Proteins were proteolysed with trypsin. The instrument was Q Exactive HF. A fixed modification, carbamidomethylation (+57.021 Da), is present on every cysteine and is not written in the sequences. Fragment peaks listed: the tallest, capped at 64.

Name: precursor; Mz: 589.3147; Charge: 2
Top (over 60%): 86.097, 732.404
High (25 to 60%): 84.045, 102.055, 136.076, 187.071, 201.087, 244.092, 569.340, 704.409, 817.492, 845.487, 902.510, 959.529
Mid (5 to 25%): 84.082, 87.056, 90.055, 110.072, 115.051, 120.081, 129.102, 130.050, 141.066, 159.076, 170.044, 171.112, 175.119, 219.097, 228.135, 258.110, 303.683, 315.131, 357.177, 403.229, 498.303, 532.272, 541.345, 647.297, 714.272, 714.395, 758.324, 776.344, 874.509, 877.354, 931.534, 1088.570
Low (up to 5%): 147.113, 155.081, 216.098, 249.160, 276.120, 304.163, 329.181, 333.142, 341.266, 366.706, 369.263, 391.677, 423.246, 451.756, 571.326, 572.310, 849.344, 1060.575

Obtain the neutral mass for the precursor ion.
1176.615 Da, from (m/z − 1.00728) × 2.

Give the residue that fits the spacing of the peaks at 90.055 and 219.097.
They sit 129.042 apart, and that matches glutamate (E) (residue mass 129.043).

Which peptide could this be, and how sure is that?
#1 RVIEAYLGGEA (99%)

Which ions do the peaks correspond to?
m/z 84.045: imm. E-18
m/z 86.097: imm. L/I
m/z 87.056: internal GG-28
m/z 90.055: y1
m/z 102.055: imm. E
m/z 115.051: internal GG
m/z 136.076: imm. Y
m/z 159.076: internal GE-28
m/z 171.112: internal LG
m/z 187.071: internal GE
m/z 201.087: y2-18
m/z 219.097: y2
m/z 228.135: internal LGG
m/z 244.092: internal GGE
m/z 258.110: y3-18
m/z 276.120: y3
m/z 315.131: y4-18
m/z 333.142: y4
m/z 341.266: a3
m/z 357.177: internal LGGE
m/z 366.706: b6^2+
m/z 369.263: b3
m/z 423.246: b7^2+
m/z 451.756: b8^2+
m/z 498.303: b4
m/z 541.345: a5
m/z 569.340: b5
m/z 704.409: a6
m/z 714.395: b6-18
m/z 732.404: b6
m/z 817.492: a7
m/z 845.487: b7
m/z 874.509: a8
m/z 902.510: b8
m/z 931.534: a9
m/z 959.529: b9
m/z 1060.575: a10
m/z 1088.570: b10

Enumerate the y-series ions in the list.
y1, y2, y3 and y4.